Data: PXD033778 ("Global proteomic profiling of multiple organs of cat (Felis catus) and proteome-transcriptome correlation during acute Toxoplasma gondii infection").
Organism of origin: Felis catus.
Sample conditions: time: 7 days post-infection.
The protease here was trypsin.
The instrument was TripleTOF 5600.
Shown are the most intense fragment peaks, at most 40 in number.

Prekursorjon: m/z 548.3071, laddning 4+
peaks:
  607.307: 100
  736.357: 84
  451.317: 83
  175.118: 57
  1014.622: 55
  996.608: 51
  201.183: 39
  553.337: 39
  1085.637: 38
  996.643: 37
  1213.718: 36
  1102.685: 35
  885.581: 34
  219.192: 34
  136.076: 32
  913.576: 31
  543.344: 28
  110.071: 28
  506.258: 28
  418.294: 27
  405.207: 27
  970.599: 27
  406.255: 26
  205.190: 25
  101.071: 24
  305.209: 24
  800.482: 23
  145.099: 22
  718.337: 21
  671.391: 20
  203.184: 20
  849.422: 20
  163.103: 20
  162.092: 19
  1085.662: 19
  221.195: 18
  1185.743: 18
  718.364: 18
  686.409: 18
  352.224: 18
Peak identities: 101.071 [Imm-Q], 175.118 [y1], 352.224 [b3^2], 405.207 [y3], 418.294 [b1], 506.258 [y4], 543.344 [b7^2], 607.307 [y5], 671.391 [b9^2], 686.409 [b3-NH3], 718.337 [y6-H2O], 736.357 [y6], 800.482 [b4], 849.422 [y7], 885.581 [a5], 913.576 [b5], 996.608 [b6-H2O], 1014.622 [b6], 1085.662 [b7], 1213.718 [b8]
Candidates, best first: {"(itraq8)-IREPLTAQQLETTTER": "near certain"}
Mods: an iTRAQ 8-plex tag on the N-terminus
Chemical formula: C86[13C]7H160N27[15N]O32
Precursor mass error: +1.6 ppm
Explained intensity: 55%
Cleavages seen: 13 of 15
Species: Felis catus
Observed mass: 2189.199 Da
Order taken from the database: R2-E3, T14-E15